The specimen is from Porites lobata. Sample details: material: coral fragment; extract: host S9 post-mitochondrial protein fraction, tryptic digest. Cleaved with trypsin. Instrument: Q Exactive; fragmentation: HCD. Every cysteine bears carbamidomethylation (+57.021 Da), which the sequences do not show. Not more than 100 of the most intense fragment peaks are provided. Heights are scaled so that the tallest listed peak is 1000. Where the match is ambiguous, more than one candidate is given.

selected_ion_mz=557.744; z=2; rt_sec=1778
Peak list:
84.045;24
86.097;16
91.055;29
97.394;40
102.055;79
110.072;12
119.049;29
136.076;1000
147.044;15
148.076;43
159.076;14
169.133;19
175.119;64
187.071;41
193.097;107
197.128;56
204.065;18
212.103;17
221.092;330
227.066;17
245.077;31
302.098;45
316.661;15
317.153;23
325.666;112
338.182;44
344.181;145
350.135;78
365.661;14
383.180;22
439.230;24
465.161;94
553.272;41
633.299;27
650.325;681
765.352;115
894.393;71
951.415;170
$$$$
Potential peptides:
- YGEDPNTYR 99%
Theoretical neutral mass: 1113.4727 Da
Explained intensity: 88%
Backbone bonds with an ion: 8 of 8
Order not fixed by the main ion series: none
Matched peaks: 136.076 imm Y | 650.325 y5 | 221.092 b2 | 951.415 y8 | 765.352 y6 | 325.666 y5++ | 193.097 a2 | 465.161 b4 | 102.055 imm E | 350.135 b3 | 894.393 y7 | 175.119 y1 | 302.098 internal GED | 338.182 y2 | 553.272 y4 | 187.071 internal GE | 245.077 internal ED | 633.299 y5-NH3 | 84.045 imm E-H2O | 439.230 y3 | 317.153 y5-NH3++ | 383.180 y6++ | 227.066 internal ED-H2O | 212.103 internal PN | 316.661 y5-H2O++ | 159.076 internal GE-CO